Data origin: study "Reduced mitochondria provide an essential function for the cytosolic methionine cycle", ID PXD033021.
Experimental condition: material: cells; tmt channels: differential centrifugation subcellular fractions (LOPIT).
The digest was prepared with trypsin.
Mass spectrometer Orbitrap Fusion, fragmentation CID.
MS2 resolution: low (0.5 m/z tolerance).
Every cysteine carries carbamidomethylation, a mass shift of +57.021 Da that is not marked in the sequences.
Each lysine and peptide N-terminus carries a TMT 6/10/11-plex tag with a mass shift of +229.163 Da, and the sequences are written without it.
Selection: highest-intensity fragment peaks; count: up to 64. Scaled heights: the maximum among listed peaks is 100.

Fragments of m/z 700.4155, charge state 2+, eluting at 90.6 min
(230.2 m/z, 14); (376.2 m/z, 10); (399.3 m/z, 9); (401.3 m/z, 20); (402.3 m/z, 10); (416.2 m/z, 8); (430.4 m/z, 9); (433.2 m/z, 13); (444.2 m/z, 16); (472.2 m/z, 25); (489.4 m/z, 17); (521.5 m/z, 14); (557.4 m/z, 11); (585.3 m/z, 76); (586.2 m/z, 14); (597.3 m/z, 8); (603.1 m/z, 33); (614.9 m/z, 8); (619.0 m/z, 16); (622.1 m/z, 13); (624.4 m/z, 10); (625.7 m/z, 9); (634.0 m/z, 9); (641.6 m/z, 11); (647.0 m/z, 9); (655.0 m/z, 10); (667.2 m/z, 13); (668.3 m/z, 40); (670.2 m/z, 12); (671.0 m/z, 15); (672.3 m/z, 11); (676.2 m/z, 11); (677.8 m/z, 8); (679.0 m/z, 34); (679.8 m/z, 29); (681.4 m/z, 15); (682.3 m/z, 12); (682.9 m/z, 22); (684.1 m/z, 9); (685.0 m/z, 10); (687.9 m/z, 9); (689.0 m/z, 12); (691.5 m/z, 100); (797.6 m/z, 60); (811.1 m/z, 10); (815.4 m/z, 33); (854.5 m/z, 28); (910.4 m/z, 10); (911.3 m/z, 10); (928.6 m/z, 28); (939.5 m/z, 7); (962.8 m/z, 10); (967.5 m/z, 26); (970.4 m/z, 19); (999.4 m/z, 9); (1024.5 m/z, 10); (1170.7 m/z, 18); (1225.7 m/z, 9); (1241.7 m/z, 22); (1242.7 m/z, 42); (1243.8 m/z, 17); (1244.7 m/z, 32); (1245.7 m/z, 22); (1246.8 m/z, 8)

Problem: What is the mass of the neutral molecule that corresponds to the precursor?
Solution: Applying (m/z − 1.00728) × 2 yields 1398.816 Da.

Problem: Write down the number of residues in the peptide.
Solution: Residue count: 13.

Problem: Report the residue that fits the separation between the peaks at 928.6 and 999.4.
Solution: Gap: 70.8 | Match: alanine (A) | Residue mass: 71.0

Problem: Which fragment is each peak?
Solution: 691.5 is p-H2O^2 | 585.3 is b4 | 797.6 is b6 | 815.4 is y9 | 603.1 is y7 | 928.6 is y10 | 854.5 is b7 | 967.5 is b8 | 472.2 is b3 | 401.3 is b2 | 444.2 is a3 | 681.4 is b5-NH3 | 433.2 is y5 | 557.4 is y12^2 or a4 | 376.2 is y4 | 1024.5 is b9 | 1225.7 is b12 | 999.4 is y11 | 416.2 is y5-NH3 | 939.5 is a8

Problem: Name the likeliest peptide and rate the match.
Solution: GNALLVGIGGSGR, 0.99